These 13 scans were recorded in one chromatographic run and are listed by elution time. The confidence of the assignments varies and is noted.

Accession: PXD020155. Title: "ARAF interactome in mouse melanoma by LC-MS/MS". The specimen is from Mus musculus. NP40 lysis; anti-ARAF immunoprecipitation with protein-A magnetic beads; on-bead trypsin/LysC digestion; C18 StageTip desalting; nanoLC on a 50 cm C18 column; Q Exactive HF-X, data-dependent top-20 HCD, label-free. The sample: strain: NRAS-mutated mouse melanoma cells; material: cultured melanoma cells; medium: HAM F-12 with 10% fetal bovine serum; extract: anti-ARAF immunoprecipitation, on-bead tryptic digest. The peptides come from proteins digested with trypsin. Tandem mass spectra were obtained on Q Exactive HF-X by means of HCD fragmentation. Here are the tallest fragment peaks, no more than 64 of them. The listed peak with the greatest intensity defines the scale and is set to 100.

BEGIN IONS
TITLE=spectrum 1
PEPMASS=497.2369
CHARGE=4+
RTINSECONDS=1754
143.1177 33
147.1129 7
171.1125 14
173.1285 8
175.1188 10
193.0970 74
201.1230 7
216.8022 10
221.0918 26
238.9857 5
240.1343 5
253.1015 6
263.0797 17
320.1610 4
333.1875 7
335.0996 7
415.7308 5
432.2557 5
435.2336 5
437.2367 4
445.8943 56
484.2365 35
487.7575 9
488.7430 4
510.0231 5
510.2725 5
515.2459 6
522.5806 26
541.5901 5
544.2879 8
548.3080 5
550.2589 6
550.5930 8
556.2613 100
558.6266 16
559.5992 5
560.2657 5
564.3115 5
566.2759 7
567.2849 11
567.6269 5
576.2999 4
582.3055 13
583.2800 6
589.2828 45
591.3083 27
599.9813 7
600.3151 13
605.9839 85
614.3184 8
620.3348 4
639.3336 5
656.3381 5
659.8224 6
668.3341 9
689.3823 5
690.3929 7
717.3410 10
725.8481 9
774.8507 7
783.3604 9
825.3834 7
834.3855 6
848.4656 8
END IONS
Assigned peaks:
175.1188,y1
435.2336,y3
668.3341,y12++
445.8943,y12+++
725.8481,y13++
484.2365,y13+++
783.3604,y14++
522.5806,y14+++
556.2613,y15+++
589.2828,y16+++
221.0918,b2
320.1610,b3
550.2589,b16+++
567.2849,y10-NH3++
659.8224,y12-NH3++
717.3410,y13-NH3++
774.8507,y14-NH3++
825.3834,y15-NH3++
193.0970,a2
173.1285,internal VT-CO
201.1230,internal VT
550.5930,b16+++ isotope
Putative peptide: GYVTDDGQGMGR(+14.02)GSRPYR [very low, 15%]; else GYVTDDGQGMGRGSR(+14.02)PYR [very low, 15%]; else something else [medium, 70%]
Observed mass: 1984.918 Da

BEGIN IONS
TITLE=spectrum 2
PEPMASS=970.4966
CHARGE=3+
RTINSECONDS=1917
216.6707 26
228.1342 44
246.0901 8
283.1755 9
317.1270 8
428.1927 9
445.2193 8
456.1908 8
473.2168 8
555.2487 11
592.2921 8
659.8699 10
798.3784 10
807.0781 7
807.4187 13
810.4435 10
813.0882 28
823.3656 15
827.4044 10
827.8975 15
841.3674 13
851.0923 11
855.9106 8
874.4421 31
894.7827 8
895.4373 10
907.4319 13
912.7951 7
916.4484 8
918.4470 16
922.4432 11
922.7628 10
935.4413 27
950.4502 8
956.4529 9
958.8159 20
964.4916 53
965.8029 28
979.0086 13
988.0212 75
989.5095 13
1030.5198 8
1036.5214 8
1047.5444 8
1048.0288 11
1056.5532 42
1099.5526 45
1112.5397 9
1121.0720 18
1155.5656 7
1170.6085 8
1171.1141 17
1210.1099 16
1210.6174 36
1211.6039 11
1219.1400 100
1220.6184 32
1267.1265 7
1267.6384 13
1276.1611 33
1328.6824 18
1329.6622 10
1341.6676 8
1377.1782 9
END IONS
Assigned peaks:
988.0212,y18++
1056.5532,y19++
1121.0720,y20++
1170.6085,y21++
1219.1400,y22++
1276.1611,y23++
1341.6676,y24++
894.7827,y24+++
1377.1782,y25++
228.1342,b3
473.2168,b5
798.3784,b8
935.4413,b9
979.0086,y18-H2O++
1047.5444,y19-H2O++
1048.0288,y19-NH3++
1210.6174,y22-NH3++
1267.6384,y23-NH3++
456.1908,b5-NH3
445.2193,a5
964.4916,p-H2O+++
246.0901,internal MN
283.1755,internal GKP
317.1270,internal AMN
1171.1141,y21++ isotope
Putative peptide: GVAMNPVEHP(+15.99)FGGGNHQHIGKPSTIRR [very low, 10%]; else GVAMNPVEHPFGGGNHQHIGKP(+15.99)STIRR [very low, 10%]; else GVAMNPVEHPFGGGNH(+15.99)QHIGKPSTIRR [very low, 5%]; else GVAMNPVEHPFGGGNHQH(+15.99)IGKPSTIRR [very low, 5%]; else something else [medium, 70%]
Observed mass: 2908.468 Da

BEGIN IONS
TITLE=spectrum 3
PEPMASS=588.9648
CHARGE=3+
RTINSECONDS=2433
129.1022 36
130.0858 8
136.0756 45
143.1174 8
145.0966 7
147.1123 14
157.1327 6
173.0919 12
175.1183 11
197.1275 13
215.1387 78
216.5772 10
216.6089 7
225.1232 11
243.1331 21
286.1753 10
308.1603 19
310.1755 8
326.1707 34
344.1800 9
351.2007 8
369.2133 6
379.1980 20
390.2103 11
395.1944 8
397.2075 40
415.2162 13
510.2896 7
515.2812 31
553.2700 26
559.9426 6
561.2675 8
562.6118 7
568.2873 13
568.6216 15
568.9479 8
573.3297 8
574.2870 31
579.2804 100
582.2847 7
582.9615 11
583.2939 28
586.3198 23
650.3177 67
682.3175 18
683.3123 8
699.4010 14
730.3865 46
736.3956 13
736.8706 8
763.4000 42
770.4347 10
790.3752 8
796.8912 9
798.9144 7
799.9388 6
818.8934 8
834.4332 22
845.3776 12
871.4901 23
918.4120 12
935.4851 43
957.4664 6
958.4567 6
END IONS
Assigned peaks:
175.1183,y1
573.3297,y5
790.3752,y14++
818.8934,y15++
582.9615,p-H2O+++
583.2939,p-NH3+++
Putative peptide: KGEKDIPGLTDTTVPR with a calcium ion in place of two protons (+37.947 Da); the site is not settled [low, 40%]; else something else [low, 60%]
Observed mass: 1763.873 Da

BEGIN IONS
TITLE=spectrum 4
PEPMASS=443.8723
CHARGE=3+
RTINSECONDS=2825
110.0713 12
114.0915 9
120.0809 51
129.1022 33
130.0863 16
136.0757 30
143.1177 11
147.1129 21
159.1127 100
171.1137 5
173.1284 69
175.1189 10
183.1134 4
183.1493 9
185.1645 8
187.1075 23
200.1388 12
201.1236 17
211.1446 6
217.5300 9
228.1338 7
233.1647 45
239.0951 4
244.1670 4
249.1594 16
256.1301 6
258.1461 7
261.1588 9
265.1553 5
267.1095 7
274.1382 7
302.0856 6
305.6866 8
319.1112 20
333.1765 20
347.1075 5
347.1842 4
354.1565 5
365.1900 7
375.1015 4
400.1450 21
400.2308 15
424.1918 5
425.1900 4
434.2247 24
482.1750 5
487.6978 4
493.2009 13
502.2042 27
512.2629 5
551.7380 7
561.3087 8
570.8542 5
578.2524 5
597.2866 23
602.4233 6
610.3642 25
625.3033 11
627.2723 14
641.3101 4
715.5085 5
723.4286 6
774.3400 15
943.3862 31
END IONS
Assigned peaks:
147.1129,y1
333.1765,y3
502.2042,y9++
551.7380,y10++
228.1338,b2
129.1022,y1-H2O
130.0863,y1-NH3
258.1461,y2-H2O
493.2009,y9-H2O++
200.1388,a2
136.0757,imm(Y)
Putative peptide: NLVPGESVYGEK + a calcium ion in place of two protons (+37.947 Da) (site open) [low, 40%]; else something else [low, 60%]
Observed mass: 1328.595 Da

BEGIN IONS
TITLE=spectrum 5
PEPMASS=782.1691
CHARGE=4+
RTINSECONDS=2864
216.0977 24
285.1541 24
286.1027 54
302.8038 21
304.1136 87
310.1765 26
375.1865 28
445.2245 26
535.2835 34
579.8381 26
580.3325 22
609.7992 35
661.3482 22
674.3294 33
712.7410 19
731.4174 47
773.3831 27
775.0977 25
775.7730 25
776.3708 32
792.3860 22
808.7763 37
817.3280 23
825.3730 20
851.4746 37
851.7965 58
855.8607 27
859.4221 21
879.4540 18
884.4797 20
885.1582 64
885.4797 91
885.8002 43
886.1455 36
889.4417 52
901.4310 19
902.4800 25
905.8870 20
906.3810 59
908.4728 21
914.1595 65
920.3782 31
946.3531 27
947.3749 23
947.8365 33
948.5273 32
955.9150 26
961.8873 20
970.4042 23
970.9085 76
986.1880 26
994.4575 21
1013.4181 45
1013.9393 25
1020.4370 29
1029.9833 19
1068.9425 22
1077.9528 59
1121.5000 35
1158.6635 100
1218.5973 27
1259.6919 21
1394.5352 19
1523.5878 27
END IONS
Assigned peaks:
310.1765,y2
535.2835,y4
1158.6635,y10
579.8381,y10++
1259.6919,y11
731.4174,y22+++
775.0977,y23+++
808.7763,y24+++
851.4746,y25+++
885.1582,y26+++
914.1595,y27+++
947.8365,y28+++
285.1541,b3
889.4417,b19-H2O++
Putative peptide: VANTSTQTMGPR(+28.03)PAAAAAAATPAVRTVPQYK [very low, 30%]; else something else [medium, 70%]
Observed mass: 3124.647 Da

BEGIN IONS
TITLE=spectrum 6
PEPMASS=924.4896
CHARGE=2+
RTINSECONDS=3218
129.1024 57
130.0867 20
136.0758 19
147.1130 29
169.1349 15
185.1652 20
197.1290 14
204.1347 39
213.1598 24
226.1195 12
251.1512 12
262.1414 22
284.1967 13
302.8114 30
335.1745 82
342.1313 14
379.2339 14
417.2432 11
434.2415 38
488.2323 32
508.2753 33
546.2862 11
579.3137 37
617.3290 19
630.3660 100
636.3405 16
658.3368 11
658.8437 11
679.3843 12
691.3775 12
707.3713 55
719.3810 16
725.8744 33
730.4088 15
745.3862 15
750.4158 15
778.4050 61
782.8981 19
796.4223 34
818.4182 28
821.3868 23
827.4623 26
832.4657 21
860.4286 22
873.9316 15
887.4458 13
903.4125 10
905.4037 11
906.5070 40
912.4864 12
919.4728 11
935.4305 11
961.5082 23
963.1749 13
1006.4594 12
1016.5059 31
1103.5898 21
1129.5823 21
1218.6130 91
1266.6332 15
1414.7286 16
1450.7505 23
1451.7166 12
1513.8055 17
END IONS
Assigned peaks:
147.1130,y1
204.1347,y2
335.1745,y3
434.2415,y4
630.3660,y6
745.3862,y7
1016.5059,y10
1129.5823,y11
1266.6332,y12
1450.7505,y14
725.8744,y14++
782.8981,y15++
818.4182,y16++
213.1598,b2
284.1967,b3
719.3810,b7
832.4657,b8
961.5082,b9
1103.5898,b11
1218.6130,b12
658.3368,b13++
1414.7286,b14
1513.8055,b15
129.1024,y1-H2O
130.0867,y1-NH3
185.1652,a2
169.1349,internal PV-CO
197.1290,internal PV
251.1512,internal HL
658.8437,b13++ isotope
Putative peptide: LVANPSHLEAADPVVMGK [high, 99%]
Modifications: none; Formula: C81H134N22O25S; Cleavages seen: 14 of 17; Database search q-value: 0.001; From protein: 2-oxoglutarate dehydrogenase complex component E1 (Ogdh, Q60597); Observed mass: 1846.965 Da

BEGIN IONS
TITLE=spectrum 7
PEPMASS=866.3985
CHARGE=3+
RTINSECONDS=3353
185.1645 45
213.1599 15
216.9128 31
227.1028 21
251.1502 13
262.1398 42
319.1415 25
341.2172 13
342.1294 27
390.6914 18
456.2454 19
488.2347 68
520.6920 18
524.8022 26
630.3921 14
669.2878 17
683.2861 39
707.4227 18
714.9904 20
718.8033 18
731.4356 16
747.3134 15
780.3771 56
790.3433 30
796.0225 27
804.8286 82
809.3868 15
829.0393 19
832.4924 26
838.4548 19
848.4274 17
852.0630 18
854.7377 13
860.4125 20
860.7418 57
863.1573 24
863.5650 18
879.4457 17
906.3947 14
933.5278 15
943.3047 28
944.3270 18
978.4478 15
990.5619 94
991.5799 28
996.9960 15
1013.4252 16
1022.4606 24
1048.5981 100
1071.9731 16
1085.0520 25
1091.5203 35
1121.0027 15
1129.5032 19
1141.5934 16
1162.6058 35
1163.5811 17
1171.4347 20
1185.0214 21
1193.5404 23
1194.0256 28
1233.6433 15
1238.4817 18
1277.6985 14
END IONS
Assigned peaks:
707.4227,y5
838.4548,y6
1048.5981,y8
524.8022,y8++
1277.6985,y10
943.3047,b8
520.6920,b9++
1171.4347,b10
Putative peptide: NGHNEM(+15.99)DEPMFTQPLMYKQIR with an M+2 precursor [low, 45%]; else NGHNEMDEPM(+15.99)FTQPLMYKQIR with an M+2 precursor [very low, 10%]; else something else [low, 45%]
Observed mass: 2596.174 Da (M+2 peak)

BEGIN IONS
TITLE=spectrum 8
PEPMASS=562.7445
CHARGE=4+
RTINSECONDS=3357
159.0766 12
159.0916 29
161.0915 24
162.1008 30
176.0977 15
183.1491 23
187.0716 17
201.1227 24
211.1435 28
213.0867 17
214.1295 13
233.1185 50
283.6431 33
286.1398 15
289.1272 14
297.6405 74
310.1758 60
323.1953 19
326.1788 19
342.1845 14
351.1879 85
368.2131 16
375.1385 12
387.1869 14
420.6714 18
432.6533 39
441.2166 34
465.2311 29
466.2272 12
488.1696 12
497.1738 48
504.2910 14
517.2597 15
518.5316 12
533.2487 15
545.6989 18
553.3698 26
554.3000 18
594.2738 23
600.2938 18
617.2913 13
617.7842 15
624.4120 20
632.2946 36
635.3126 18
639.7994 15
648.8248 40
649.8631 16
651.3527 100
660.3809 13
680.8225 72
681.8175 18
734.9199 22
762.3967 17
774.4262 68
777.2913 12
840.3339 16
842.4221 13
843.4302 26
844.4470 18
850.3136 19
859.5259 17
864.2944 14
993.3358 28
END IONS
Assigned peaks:
310.1758,y2
441.2166,y3
554.3000,y4
651.3527,y5
326.1788,y5++
214.1295,b2
351.1879,b3
176.0977,b3++
465.2311,b4
233.1185,b4++
594.2738,b5
297.6405,b5++
864.2944,b7
432.6533,b7++
993.3358,b8
497.1738,b8++
545.6989,b9++
289.1272,b5-NH3++
488.1696,b8-H2O++
323.1953,a3
183.1491,internal PL-CO
211.1435,internal PL
342.1845,internal PLM
Putative peptide: RGHNEMDEPMFTQPLMYK with an aluminium ion in place of three protons (+23.958 Da); the site is not settled [fairly high, 90%]
From protein: 2-oxoglutarate dehydrogenase-like, mitochondrial (Ogdhl, E9Q7L0); Observed mass: 2246.949 Da

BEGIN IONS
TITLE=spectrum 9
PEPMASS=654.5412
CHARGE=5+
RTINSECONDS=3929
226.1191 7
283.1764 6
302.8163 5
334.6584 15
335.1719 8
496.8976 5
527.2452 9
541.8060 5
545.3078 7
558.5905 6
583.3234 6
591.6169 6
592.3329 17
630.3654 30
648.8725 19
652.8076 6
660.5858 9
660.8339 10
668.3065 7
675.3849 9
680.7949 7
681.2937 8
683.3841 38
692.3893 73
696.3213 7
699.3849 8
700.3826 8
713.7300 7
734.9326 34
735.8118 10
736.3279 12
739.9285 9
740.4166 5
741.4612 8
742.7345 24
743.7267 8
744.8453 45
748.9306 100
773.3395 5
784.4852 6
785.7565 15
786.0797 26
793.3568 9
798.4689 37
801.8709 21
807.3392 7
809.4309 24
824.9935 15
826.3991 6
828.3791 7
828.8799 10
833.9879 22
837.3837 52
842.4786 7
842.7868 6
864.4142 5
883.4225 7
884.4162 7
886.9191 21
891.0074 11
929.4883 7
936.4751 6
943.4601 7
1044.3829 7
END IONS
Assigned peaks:
335.1719,y3
630.3654,y6
652.8076,y12++
696.3213,y13++
744.8453,y14++
496.8976,y14+++
801.8709,y15++
837.3837,y16++
558.5905,y16+++
886.9191,y17++
591.6169,y17+++
943.4601,y18++
699.3849,b6
541.8060,b9++
592.3329,b10++
648.8725,b11++
692.3893,b12++
748.9306,b13++
798.4689,b14++
833.9879,b15++
891.0074,b16++
736.3279,y14-NH3++
793.3568,y15-NH3++
828.3791,y16-H2O++
828.8799,y16-NH3++
583.3234,b10-H2O++
683.3841,b12-H2O++
739.9285,b13-H2O++
740.4166,b13-NH3++
Putative peptide: INRVTDRNITLSLVANPSHLEAADPVVMGK, carrying a calcium ion in place of two protons (+37.947 Da) at an undetermined site [low, 40%]; else something else [low, 60%]
Observed mass: 3267.670 Da

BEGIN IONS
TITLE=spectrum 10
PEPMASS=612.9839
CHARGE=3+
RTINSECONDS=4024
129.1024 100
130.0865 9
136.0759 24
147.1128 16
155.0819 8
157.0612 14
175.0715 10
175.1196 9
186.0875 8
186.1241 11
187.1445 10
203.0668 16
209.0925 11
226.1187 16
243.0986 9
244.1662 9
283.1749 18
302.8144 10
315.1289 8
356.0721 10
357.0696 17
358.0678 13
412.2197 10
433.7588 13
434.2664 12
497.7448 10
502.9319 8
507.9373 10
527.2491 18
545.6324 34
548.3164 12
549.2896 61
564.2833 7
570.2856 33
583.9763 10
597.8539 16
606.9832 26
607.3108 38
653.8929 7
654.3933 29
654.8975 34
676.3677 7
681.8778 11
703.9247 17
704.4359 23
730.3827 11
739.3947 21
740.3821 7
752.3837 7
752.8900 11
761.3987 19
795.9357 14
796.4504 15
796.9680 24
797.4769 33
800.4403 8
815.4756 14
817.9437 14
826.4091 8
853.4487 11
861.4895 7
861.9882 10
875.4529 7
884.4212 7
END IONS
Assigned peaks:
147.1128,y1
244.1662,y2
815.4756,y8
761.3987,y14++
507.9373,y14+++
817.9437,y15++
545.6324,y15+++
875.4529,y16++
583.9763,y16+++
203.0668,b2
129.1024,y1-H2O
130.0865,y1-NH3
752.8900,y14-NH3++
175.0715,a2
606.9832,p-H2O+++
607.3108,p-NH3+++
Putative peptide: SDIDEIVLVGGSTRIPK with a calcium ion in place of two protons (+37.947 Da); the site is not settled [low, 40%]; else something else [low, 60%]
Observed mass: 1835.930 Da

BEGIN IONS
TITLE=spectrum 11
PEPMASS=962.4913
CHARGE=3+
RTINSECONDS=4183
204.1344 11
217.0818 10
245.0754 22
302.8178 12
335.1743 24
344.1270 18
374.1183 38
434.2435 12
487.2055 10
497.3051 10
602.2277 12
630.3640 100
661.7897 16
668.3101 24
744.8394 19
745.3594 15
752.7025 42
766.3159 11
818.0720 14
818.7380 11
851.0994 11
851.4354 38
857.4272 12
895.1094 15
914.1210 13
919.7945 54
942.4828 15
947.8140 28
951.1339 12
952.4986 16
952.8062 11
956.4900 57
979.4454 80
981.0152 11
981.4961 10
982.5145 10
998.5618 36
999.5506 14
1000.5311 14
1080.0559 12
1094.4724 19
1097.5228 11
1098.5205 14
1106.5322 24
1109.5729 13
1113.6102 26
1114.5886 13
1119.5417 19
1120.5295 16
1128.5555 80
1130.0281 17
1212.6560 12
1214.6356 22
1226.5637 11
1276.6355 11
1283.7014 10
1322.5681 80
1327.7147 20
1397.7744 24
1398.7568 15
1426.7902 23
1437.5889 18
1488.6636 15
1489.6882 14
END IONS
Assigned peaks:
204.1344,y2
335.1743,y3
434.2435,y4
630.3640,y6
1000.5311,b9
1397.7744,b13
1128.5555,b21++
1119.5417,b21-H2O++
956.4900,p-H2O+++
Putative peptide: VTDRNITLSLVANPSHLEAADPVVMGK plus a potassium ion in place of a proton (+37.956 Da), site not determined [low, 40%]; else something else [low, 60%]
Observed mass: 2884.452 Da

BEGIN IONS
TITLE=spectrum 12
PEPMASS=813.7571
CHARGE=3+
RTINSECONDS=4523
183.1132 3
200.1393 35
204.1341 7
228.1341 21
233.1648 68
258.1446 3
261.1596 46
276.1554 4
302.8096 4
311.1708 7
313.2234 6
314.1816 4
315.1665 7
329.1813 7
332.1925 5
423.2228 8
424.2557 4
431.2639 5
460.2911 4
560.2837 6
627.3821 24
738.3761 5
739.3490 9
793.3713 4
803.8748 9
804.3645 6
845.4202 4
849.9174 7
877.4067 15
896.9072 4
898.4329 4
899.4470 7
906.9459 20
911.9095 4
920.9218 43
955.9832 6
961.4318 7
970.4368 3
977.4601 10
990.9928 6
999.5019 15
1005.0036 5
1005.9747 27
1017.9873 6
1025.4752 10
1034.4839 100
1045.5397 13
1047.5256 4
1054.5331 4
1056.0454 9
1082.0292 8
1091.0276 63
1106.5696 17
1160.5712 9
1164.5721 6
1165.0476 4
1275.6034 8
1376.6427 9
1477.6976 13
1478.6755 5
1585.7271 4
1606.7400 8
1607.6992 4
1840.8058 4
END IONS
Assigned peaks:
204.1341,y2
332.1925,y3
431.2639,y4
627.3821,y6
849.9174,y16++
899.4470,y17++
955.9832,y18++
999.5019,y19++
1056.0454,y20++
1106.5696,y21++
228.1341,b2
329.1813,b3
906.9459,b17++
1005.0036,b19++
1054.5331,b20++
314.1816,y3-H2O
315.1665,y3-NH3
990.9928,y19-NH3++
1047.5256,y20-NH3++
311.1708,b3-H2O
424.2557,b4-H2O
898.4329,b17-NH3++
1045.5397,b20-H2O++
200.1393,a2
Putative peptide: NITLSLVANPSHLEAVDPVVQGK and a calcium ion in place of two protons (+37.947 Da), position not fixed by the fragments [low, 40%]; else something else [low, 60%]
Observed mass: 2438.249 Da

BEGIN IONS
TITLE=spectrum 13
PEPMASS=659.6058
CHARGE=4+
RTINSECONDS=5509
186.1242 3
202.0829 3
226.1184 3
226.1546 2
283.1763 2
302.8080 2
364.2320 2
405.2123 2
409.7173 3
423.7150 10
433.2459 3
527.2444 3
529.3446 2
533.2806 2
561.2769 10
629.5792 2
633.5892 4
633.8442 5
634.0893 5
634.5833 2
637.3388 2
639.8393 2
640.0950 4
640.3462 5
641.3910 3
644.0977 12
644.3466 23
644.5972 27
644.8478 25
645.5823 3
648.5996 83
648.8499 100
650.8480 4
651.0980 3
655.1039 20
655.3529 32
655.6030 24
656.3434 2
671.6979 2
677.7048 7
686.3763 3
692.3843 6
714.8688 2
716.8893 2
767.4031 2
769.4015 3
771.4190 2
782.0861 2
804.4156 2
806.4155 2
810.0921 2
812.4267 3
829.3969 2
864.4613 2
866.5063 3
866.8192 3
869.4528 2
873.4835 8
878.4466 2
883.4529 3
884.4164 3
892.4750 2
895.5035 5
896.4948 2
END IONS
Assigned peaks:
529.3446,y4
405.2123,y6++
716.8893,y12++
895.5035,y15++
692.3843,y17+++
561.2769,b4
423.7150,b6++
650.8480,b10++
714.8688,b11++
771.4190,b12++
829.3969,b6-NH3
533.2806,a4
655.1039,p-H2O++++
655.3529,p-NH3++++
655.6030,p-NH3++++ isotope
Putative peptide: FQREERPLFPQILATIELLQR with a calcium ion in place of two protons (+37.947 Da); the site is not settled [very low, 35%]; else something else [medium, 65%]
Observed mass: 2634.394 Da